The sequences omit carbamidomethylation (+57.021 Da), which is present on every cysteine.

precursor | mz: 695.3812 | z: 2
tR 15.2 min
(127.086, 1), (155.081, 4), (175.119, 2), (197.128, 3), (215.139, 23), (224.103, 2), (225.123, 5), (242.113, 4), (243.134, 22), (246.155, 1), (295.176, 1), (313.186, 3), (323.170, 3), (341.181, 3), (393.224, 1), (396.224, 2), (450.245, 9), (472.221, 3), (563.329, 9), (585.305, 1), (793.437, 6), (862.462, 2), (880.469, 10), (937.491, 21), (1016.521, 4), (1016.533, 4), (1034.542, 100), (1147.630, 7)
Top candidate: ELLPGSVMLGFAR
Est. probability: 99%
Other candidates: none in contention
Monoisotopic mass: 1388.7486 Da
Precursor mass error: -0.5 ppm
Backbone bonds with an ion: 10 of 12
Neutral mass: 1388.748 Da
Residues whose order the peaks leave open: E1-L2, V7-M8
Peak labels: y10 at 1034.542, a2 at 215.139, b2 at 243.134, y9 at 937.491, y8 at 880.469, y4 at 450.245, y5 at 563.329, y11 at 1147.630, y7 at 793.437, b2-H2O at 225.123, internal PGS at 242.113, internal PG at 155.081, y10-H2O at 1016.533, internal PGSV at 341.181, internal PGSVM at 472.221, y1 at 175.119, internal PGS-H2O at 224.103, y8-H2O at 862.462, internal PGSVML at 585.305, internal PG-CO at 127.086, y2 at 246.155, y3 at 393.224

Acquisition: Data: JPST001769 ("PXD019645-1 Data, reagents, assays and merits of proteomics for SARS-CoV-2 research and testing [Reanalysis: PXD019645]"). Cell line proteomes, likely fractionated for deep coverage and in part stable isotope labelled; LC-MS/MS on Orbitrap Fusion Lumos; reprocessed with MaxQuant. Proteins were proteolysed with trypsin. MS used: Orbitrap Fusion Lumos.